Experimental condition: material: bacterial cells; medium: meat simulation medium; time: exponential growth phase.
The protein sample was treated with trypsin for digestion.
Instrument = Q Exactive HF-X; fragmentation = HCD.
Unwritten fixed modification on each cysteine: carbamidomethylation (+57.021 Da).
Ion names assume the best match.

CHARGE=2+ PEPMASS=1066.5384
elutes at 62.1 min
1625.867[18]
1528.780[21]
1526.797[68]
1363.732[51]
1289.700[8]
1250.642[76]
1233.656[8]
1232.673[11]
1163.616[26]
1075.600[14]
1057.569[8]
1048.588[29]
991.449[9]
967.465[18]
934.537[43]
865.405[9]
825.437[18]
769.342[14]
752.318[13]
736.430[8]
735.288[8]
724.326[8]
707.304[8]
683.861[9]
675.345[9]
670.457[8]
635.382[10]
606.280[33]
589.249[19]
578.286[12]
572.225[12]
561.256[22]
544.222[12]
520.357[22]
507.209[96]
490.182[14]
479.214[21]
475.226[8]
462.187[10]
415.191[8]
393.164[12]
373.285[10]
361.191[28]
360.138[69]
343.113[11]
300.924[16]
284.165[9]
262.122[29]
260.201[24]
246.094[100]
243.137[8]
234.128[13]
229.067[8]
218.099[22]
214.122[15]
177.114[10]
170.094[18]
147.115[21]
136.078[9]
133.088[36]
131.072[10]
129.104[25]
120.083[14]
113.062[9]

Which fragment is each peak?
- 147.12: y1
- 260.20: y2
- 373.29: y3
- 520.36: y4
- 635.38: y5
- 736.43: y6
- 934.54: y8
- 1048.59: y9
- 1163.62: y10
- 1250.64: y11
- 1363.73: y12
- 1526.80: y13
- 1625.87: y14
- 246.09: b2
- 360.14: b3
- 507.21: b4
- 606.28: b5
- 769.34: b6
- 129.10: y1-H2O
- 229.07: b2-NH3
- 343.11: b3-NH3
- 490.18: b4-NH3
- 589.25: b5-NH3
- 752.32: b6-NH3
- 865.41: b7-NH3
- 218.10: a2
- 479.21: a4
- 578.29: a5
- 234.13: internal NF-CO
- 262.12: internal NF
- 361.19: internal NFV
- 393.16: internal MNF
- 415.19: internal PTTD
- 675.35: internal PTTDFI
- 120.08: F immonium
- 136.08: Y immonium

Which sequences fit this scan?
NMNFVYLSDNPTTDFILK
How sure: firm